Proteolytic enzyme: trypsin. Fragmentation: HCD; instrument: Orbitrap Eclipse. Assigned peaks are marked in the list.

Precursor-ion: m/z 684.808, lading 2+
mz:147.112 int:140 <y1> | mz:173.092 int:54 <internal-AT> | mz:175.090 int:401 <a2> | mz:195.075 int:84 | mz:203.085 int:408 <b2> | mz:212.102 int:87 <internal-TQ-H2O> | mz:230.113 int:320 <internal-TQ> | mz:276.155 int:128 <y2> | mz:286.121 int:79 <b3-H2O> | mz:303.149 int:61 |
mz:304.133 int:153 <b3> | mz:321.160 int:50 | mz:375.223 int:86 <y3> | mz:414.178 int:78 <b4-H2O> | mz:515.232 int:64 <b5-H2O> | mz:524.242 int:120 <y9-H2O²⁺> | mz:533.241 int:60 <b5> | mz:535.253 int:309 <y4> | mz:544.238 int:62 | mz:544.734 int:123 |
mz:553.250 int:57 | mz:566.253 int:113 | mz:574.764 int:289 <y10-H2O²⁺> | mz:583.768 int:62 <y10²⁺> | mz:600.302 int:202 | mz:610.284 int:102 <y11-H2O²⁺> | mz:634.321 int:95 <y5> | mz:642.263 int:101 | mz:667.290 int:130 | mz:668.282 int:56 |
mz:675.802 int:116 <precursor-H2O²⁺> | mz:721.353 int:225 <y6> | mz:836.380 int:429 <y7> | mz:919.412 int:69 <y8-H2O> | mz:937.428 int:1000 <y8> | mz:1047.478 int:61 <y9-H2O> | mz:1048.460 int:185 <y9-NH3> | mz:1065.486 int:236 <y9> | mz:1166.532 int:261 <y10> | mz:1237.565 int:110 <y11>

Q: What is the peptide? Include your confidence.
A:
1. MATQTDSVC(cam)VEK: near certain